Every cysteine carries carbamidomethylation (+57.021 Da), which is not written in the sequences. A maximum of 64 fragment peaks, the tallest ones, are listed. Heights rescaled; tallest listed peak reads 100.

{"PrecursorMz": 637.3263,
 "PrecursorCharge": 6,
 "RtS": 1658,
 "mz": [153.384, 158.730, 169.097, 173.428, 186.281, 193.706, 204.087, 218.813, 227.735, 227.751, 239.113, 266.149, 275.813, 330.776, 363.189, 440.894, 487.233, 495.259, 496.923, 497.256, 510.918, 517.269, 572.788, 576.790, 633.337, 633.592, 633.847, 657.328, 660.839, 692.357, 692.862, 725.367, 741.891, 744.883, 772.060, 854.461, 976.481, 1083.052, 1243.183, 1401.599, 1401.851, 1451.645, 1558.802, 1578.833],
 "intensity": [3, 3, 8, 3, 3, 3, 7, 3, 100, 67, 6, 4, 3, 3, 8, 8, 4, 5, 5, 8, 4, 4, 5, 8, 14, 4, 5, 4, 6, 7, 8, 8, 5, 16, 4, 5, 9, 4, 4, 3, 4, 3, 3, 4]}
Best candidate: THPTPVPSEAAVPQRPVPEGDPAPAPAPASATPATSGHR (confidence 0.60); else something unlisted (confidence 0.40)
Neutral mass: 3817.914 Da
What each peak is:
m/z 725.37: y7+
m/z 363.19: y7++
m/z 576.79: y12++
m/z 660.84: y14++
m/z 440.89: y14+++
m/z 744.88: y16++
m/z 496.92: y16+++
m/z 239.11: b2+
m/z 633.34: b6+
m/z 497.26: y16+++ iso1

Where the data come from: Peptides were generated by digestion with trypsin. Fragmentation type: HCD.